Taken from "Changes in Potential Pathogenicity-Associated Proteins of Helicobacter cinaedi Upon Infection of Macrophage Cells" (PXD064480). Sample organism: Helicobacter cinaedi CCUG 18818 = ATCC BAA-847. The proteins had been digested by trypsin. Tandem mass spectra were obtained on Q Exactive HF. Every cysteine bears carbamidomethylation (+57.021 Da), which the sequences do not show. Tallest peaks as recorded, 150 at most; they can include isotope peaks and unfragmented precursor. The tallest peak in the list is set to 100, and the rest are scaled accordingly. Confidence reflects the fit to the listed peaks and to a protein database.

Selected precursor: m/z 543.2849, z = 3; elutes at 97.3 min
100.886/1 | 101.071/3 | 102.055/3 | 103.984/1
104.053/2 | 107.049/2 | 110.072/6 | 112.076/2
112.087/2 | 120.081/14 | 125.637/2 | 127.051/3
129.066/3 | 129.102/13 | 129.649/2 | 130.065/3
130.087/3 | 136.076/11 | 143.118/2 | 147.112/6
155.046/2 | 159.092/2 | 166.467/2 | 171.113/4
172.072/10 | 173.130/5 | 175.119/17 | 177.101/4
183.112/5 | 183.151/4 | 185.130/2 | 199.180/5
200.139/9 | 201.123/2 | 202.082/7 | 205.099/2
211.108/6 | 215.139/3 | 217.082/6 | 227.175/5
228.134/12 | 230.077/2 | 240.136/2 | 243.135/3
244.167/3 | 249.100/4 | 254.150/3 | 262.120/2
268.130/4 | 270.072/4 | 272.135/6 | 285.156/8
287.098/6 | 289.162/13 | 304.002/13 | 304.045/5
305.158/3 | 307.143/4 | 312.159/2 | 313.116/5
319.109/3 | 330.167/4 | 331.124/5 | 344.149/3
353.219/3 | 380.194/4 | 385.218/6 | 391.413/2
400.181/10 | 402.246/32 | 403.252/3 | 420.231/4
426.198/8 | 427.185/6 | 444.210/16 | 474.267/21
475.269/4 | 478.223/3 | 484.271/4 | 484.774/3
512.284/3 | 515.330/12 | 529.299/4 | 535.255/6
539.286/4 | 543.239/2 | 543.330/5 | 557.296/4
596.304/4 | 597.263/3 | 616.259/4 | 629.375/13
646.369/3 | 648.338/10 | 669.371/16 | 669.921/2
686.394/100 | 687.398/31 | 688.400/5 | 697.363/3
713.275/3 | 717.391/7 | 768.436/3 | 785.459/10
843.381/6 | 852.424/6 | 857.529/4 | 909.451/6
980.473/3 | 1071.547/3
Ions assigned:
102.055  Imm-E
112.087  Imm-R-NH3
143.118  internal-LG-CO
171.113  internal-LG
172.072  internal-GN
175.119  y1
199.180  internal-LL-CO
200.139  a2
202.082  internal-NS
211.108  b2-NH3
215.139  internal-EL-CO
217.082  internal-SE
227.175  internal-LL
228.134  b2
230.077  internal-ND
243.135  internal-EL
272.135  y2-NH3
285.156  internal-LGN
287.098  internal-GND
289.162  y2
313.116  internal-NSE-H2O
330.167  internal-SEL
331.124  internal-NSE
385.218  y3-NH3
400.181  internal-LGND
402.246  y3
403.252  y3 13C
426.198  b4-H2O
427.185  b4-NH3
444.210  b4
515.330  y4
529.299  a5
539.286  b5-H2O
557.296  b5
596.304  b6-H2O
629.375  y5
648.338  y12-H2O++
669.371  y6-NH3
686.394  y6
687.398  y6 13C
688.400  y6 13C2
768.436  y7-NH3
785.459  y7
843.381  b8
1071.547  y10
Shortlist: {"INSELGNDVGNLLNR": "near certain"}
Calculated monoisotopic mass: 1626.8325 Da
Precursor error: +0.2 ppm
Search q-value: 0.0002
Taxon: Helicobacter cinaedi
Precursor neutral mass: 1626.833 Da
Residues the ladder does not order: I1-N2, S3-E4, G6-D8